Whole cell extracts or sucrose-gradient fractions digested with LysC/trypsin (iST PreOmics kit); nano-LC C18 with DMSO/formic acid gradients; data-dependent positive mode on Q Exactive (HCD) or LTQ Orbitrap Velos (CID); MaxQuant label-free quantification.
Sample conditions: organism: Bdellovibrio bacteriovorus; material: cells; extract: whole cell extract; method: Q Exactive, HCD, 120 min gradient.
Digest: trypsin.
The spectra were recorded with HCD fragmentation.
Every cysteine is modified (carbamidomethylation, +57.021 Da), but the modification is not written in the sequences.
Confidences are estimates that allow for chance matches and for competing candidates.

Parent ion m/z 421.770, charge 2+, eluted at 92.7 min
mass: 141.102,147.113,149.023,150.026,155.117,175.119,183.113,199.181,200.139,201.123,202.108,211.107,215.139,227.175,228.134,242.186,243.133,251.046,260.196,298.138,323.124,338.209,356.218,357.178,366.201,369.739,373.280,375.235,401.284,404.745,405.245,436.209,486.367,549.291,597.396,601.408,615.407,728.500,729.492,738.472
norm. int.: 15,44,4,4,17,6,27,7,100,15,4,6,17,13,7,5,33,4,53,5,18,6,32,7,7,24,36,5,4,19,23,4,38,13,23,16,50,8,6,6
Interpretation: NLEIILK
Confidence: 99%
Alternatives: none
Modifications: none | Theoretical neutral mass: 841.5273 Da | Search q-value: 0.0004 | Protein match: Fumarylacetoacetase-like C-terminal domain-containing protein (B9G79_12510, A0A1Z3NA27) | Location: 120-126 | Organism: Bdellovibrio bacteriovorus | Measured neutral mass: 841.525 Da
Interpreted peaks: 147.11 (y1), 199.18 (int(II-CO)), 200.14 (a2), 211.11 (b2-NH3), 215.14 (int(LE-CO)), 227.18 (int(II)), 228.13 (b2), 242.19 (y2-H2O), 243.13 (int(LE)), 260.20 (y2), 338.21 (int(LEI-H2O)), 356.22 (int(LEI)), 357.18 (b3), 373.28 (y3), 486.37 (y4), 597.40 (y5-H2O), 615.41 (y5), 728.50 (y6)